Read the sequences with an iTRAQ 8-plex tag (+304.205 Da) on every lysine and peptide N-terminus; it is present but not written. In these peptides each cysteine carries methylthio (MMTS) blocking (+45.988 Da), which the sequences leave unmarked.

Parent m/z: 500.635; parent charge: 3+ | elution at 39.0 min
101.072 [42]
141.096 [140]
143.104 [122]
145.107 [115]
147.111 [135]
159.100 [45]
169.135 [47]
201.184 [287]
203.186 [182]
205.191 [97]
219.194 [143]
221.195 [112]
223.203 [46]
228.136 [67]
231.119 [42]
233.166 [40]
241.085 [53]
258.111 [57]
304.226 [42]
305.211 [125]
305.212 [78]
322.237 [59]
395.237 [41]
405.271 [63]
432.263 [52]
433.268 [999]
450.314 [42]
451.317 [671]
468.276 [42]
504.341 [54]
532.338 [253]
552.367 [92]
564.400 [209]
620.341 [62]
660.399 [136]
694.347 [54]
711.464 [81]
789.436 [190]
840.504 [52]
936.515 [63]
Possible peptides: {"QVQEFLK": "90%"}
Molecular formula: C55[13C]14H114N16[15N]2O18; Theoretical neutral mass: 1498.8969 Da; Share of listed intensity explained: 56%; Bonds covered: 6 of 6; Measured neutral mass: 1498.883 Da; Order not shown by the fragments: none
Labelled peaks:
immonium Q	101.07
cleaved tag	305.21
a1	405.27
b1	433.27
y1	451.32
a2	504.34
b2	532.34
y2	564.40
b3	660.40
y3	711.46
b4	789.44
y4	840.50
b5	936.52

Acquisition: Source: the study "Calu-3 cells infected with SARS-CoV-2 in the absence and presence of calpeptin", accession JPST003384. The origin of the sample is Homo sapiens. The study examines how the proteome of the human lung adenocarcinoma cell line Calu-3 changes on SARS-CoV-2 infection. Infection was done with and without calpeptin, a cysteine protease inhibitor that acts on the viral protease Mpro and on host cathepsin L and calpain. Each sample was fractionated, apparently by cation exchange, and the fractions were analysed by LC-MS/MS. Sample conditions: strain: Calu-3; material: cells. Proteins were proteolysed with trypsin. Tandem mass spectra were obtained on TripleTOF 5600.